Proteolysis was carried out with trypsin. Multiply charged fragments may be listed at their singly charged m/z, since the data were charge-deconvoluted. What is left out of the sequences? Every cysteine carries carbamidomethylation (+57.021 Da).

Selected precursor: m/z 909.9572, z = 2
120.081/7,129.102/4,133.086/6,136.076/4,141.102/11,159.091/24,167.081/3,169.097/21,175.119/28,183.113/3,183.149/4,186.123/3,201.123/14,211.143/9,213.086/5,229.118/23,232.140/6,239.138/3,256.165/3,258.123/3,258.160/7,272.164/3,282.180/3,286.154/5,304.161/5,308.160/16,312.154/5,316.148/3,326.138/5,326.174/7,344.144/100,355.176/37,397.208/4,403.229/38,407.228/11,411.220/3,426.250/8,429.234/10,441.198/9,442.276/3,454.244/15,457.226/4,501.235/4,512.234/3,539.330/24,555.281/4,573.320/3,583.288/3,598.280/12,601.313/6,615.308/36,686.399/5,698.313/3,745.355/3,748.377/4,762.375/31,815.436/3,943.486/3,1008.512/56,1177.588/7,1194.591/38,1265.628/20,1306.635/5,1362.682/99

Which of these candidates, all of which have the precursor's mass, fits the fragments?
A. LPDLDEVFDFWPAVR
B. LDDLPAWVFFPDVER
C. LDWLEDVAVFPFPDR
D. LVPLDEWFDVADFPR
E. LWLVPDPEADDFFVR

B fits best. Matching b and y ions: 5 for A, 12 for B, 2 for C, 1 for D and 1 for E.

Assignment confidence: high, 99%
Marked peaks: imm F (120.081), int. PA-CO (141.102), imm W (159.091), int. PA (169.097), y1 (175.119), int. LP-CO (183.149), a2 (201.123), int. LP (211.143), int. PD (213.086), b2 (229.118), int. AW (258.123), int. LPA (282.180), y2-H2O (286.154), y2 (304.161), int. PDV (312.154), a3 (316.148), b3-H2O (326.138), b3 (344.144), int. PAW (355.176), int. DLPA (397.208), y3 (403.229), a4 (429.234), int. DDLP (441.198), int. PAWV (454.244), b4 (457.226), y5-NH3 (598.280), int. PAWVF (601.313), y5 (615.308), y6-NH3 (745.355), int. PAWVFF (748.377), y6 (762.375), y8 (1008.512), y9 (1194.591), y10 (1265.628), y11 (1362.682)